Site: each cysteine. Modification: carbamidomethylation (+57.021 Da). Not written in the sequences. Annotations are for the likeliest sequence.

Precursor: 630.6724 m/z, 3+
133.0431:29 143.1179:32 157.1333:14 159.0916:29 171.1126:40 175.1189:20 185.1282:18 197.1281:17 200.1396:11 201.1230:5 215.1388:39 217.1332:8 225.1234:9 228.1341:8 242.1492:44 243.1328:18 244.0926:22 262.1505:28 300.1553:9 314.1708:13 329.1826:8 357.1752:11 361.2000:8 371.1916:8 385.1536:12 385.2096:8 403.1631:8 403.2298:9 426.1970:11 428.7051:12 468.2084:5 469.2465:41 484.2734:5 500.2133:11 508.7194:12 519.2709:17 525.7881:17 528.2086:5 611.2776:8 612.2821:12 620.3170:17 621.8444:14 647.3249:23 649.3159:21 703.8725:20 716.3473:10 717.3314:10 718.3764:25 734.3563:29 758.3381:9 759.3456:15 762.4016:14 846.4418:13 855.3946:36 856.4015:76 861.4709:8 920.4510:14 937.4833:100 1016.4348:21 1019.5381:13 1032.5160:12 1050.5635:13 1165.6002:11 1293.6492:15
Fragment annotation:
m/z 175.12: y1 +R
m/z 403.23: y3 +ID
m/z 937.48: y8
m/z 469.25: y8 2+
m/z 525.79: y9 2+ +L
m/z 1165.60: y10 +D
m/z 1293.65: y12 +GA
m/z 647.32: y12 2+
m/z 703.87: y13 2+ +I
m/z 171.11: b2 +AV
m/z 242.15: b3 +A
m/z 484.27: b5 +LE
m/z 920.45: y8-NH3
m/z 143.12: a2
m/z 244.09: int GAD
m/z 300.16: int EIG
m/z 314.17: int ALE
m/z 357.18: int IGAD
m/z 371.19: int EIGA
Ranking:
1. AVALEIGADLPSNHVIDR (confidence 0.99)
Modified residues: none | Monoisotopic mass: 1889.0007 Da | Precursor error: -2.8 ppm | Share of listed intensity explained: 39% | Protein: Protein arginine N-methyltransferase 5 (PRMT5, O14744) | Precursor neutral mass: 1888.995 Da | Residues whose order the peaks leave open: A1-V2, L4-E5, G7-A8, P11-V15, I16-D17

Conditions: Sample origin: Homo sapiens. Experimental condition: run type: fraction series; strain: Hep3B; material: cells; health: hepatocellular carcinoma; method: Q Exactive, data-dependent LC-MS/MS; fraction: fraction 5. Spectra were acquired by HCD fragmentation.